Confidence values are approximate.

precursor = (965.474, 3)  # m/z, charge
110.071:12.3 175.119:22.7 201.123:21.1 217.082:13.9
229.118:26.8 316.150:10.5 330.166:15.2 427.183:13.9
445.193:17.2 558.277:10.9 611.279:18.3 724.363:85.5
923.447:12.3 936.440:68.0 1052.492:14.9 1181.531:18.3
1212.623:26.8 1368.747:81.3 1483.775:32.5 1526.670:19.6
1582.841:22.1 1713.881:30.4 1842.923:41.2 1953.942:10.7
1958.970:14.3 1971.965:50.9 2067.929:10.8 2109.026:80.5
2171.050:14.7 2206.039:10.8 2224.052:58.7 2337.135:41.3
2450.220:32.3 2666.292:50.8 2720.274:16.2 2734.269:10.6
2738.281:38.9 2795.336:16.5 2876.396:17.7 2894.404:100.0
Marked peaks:
  175.119 y1 +R
  611.279 y5
  724.363 y6 +I
  936.440 y8 +PD
  1368.747 y9 +K(tmtpro)
  1483.775 y10 +D
  1582.841 y11 +V
  1713.881 y12 +M
  1842.923 y13 +E
  1971.965 y14 +E
  2109.026 y15 +H
  2224.052 y16 +D
  2337.135 y17 +L
  2450.220 y18 +L
  2666.292 y20 +SE
  2795.336 y21 +E
  229.118 b2 +VE
  316.150 b3 +S
  445.193 b4 +E
  558.277 b5 +L
  923.447 b8 +LDH
  1052.492 b9 +E
  1181.531 b10 +E
  1526.670 b13 +MVD
  1958.970 b14 +K(tmtpro)
  2171.050 b16 +PD
  2720.274 b21
  1953.942 y14-H2O
  2206.039 y16-H2O
  427.183 b4-H2O
  201.123 a2
  2894.404 precursor
  217.082 internal-ES
  330.166 internal-SEL
  110.071 immonium H
Proposed sequence: VESELLDHEEMVDK(tmtpro)PDIGSYER (high)
PTMs: a TMTpro tag on K14; Explained intensity: 91%; Cleavages seen: 17 of 21; Protein's organism: Rattus norvegicus; Measured neutral mass: 2893.400 Da

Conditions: The specimen is from Rattus norvegicus. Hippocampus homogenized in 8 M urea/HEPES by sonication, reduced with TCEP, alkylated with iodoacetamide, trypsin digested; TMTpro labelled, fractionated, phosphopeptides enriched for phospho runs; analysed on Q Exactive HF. Digestion: trypsin. The peptides were measured on Q Exactive HF.